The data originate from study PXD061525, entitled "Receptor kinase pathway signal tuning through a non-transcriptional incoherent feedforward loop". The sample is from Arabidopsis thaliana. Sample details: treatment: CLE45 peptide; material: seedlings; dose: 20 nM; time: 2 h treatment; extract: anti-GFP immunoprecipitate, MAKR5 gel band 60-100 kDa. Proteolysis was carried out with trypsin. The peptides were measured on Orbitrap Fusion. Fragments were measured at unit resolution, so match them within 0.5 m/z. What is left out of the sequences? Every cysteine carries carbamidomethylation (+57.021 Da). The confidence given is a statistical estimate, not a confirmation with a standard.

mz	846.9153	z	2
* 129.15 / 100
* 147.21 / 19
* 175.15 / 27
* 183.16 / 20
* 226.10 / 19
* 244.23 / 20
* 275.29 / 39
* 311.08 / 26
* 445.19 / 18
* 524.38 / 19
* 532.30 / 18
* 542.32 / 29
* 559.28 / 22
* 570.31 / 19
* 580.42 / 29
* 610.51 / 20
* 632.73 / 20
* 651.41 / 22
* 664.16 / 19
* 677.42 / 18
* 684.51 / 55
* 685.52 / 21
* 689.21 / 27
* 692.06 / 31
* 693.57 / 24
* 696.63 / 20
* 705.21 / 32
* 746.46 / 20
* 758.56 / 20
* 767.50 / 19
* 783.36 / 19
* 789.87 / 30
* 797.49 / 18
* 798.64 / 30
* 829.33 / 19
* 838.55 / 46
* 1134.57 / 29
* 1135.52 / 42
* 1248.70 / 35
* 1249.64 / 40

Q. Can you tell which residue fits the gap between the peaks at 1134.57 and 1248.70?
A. Gap 114.13: asparagine (N), residue mass 114.04.

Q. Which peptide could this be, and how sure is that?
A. DSNKNSYSIFFDKK (99%)

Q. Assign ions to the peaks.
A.
129.15: y1-H2O
684.51: y5
275.29: y2
1248.70: y10
789.87: y13++
1134.57: y9
542.32: b5-NH3
689.21: y11++
175.15: a2
559.28: b5
685.52: y5 isotope
524.38: y8++
147.21: y1
797.49: y6
445.19: b4

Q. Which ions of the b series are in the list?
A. b4 and b5.